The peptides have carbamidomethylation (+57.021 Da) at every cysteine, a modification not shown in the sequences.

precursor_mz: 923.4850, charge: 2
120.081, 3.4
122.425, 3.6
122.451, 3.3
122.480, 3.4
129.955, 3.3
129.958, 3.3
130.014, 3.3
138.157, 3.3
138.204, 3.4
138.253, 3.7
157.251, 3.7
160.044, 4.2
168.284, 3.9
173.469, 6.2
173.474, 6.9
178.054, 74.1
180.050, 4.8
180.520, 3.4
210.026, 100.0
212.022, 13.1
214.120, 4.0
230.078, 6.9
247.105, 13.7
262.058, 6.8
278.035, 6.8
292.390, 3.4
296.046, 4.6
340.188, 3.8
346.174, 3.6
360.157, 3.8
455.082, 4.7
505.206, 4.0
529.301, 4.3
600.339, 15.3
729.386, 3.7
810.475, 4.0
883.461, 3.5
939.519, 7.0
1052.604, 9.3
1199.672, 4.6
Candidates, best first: {"KVSDVAPIELFETAVNN": 0.99}
Modified residues: none | Elemental formula: C82H132N20O28 | Monoisotopic mass: 1844.9520 Da | Error: +1.9 ppm | Backbone bonds with an ion: 8 of 16 | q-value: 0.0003 | From protein: Small ribosomal subunit protein uS7 (rpsG, Q1Q142) | Position in protein: 53-69 | Measured neutral mass: 1844.955 Da | Peptide ends: one end was not made by the enzyme
Matched peaks: 247.105 -> y(2) | 346.174 -> y(3) | 529.301 -> b(5) | 600.339 -> b(6) | 810.475 -> b(8) | 939.519 -> b(9) | 1052.604 -> b(10) | 1199.672 -> b(11) | 230.078 -> y(2)-NH3 | 120.081 -> F immonium

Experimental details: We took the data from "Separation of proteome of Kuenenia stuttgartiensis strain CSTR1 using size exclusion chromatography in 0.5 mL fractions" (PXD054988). Sample: Candidatus Kuenenia stuttgartensis. Conditions of this sample: run type: fraction series; strain: CSTR1; material: cell extract; extract: size exclusion fraction F4 (0.5 mL); fraction: F4. Protease used: trypsin. For these measurements the instrument was Orbitrap Fusion and fragmentation was done by HCD.